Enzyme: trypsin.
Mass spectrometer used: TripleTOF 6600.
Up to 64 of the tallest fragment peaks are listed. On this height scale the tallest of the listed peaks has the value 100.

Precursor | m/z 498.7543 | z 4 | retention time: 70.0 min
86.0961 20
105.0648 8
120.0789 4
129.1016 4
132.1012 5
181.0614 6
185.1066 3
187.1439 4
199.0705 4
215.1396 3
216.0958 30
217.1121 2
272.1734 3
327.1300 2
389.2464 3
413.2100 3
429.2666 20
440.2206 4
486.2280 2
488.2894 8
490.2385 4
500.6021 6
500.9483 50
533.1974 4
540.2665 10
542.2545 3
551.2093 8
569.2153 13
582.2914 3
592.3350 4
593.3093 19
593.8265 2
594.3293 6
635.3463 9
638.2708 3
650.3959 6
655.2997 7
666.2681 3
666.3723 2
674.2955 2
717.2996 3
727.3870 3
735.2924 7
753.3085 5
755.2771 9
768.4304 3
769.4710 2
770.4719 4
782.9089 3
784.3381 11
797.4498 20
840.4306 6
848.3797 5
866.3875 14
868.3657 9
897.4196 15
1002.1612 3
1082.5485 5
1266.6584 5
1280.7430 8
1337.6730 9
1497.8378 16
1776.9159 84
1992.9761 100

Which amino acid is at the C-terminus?
Arginine, written R.

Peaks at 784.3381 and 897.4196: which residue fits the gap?
The gap amounts to 113.0815; the matching residue is leucine or isoleucine (L/I) at residue mass 113.0841.

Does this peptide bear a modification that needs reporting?
No modifications to list.

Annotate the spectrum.
ion	m/z
L/I immonium	86.0961
b2-NH3	199.0705
b2	216.0958
y2	272.1734
int(PDN)	327.1300
y4	540.2665
b6-NH3	638.2708
b6	655.2997
y14²⁺	782.9089
y6	784.3381
y15²⁺	840.4306
y7	897.4196
y9	1082.5485
y11	1266.6584
y12	1337.6730
y16	1776.9159

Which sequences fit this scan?
SQPDNLAALGKIEDMHPR
Estimated probability: 99%